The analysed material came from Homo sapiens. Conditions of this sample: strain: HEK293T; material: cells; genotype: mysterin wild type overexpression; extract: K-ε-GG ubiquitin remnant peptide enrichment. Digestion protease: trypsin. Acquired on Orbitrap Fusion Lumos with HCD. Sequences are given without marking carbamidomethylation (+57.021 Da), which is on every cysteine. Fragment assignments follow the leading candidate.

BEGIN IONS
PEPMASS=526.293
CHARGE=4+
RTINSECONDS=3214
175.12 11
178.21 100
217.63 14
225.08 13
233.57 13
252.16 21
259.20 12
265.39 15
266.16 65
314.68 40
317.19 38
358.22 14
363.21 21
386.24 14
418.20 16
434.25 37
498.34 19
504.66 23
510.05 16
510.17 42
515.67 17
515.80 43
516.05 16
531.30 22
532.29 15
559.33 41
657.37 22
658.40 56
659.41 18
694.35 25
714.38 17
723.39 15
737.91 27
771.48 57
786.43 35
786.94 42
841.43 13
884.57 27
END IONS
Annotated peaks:
m/z 175.12: y1 +R
m/z 317.19: y3 +AA
m/z 559.33: y4 +K[GG]
m/z 658.40: y5 +V
m/z 771.48: y6 +L
m/z 884.57: y7 +I
m/z 737.91: y12++
m/z 786.43: y13++ +P
m/z 266.16: b2 +KH
m/z 363.21: b3 +P
m/z 434.25: b4 +A
m/z 217.63: b4++
m/z 531.30: b5 +P
m/z 314.68: b6++ +P
m/z 786.94: y13++ isotope
ID: KHPAPPPSNYEILVK[GG]AAR, probability 99%
Modified residues: a diglycine remnant of ubiquitin on K15; Molecular formula: C95H152N28O26; Calculated mass: 2101.1433 Da; Explained intensity: 51%; Bond coverage: 11 of 17; Protein match: Exosome complex exonuclease RRP44 (DIS3, Q9Y2L1); Protein positions: 690-707; Neutral mass: 2101.143 Da